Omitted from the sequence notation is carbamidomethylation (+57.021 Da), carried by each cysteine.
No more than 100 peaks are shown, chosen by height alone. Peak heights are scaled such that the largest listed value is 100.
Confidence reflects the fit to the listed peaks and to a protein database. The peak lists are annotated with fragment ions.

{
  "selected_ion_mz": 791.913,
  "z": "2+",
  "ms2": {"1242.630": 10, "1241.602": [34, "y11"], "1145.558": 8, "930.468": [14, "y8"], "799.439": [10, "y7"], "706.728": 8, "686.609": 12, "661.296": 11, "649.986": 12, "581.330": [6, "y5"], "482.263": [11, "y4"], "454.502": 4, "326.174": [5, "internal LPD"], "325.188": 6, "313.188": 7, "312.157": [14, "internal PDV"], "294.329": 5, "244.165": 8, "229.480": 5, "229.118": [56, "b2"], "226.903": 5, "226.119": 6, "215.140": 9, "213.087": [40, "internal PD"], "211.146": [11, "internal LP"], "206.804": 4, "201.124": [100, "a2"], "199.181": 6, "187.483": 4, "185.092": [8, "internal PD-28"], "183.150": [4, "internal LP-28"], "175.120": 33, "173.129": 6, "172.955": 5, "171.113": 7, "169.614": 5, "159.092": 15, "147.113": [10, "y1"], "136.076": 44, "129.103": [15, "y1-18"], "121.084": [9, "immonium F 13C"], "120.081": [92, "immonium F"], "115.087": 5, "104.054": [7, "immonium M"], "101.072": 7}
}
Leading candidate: DILPDVMAFVSFTK, probability 99%
Mods: none | Calculated monoisotopic mass: 1581.8113 Da | Intensity explained: 64% | Bonds covered: 7 of 13 | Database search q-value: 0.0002 | Measured neutral mass: 1581.811 Da | Order not shown by the fragments: D1-I2, P4-V6, A8-F9, S11-T13

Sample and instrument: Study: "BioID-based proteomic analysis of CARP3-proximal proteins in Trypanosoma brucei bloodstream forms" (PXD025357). Sample from Trypanosoma brucei. For digestion, trypsin was used. These spectra were measured on Q Exactive. Multiply charged fragments may be listed at their singly charged m/z, since the data were charge-deconvoluted.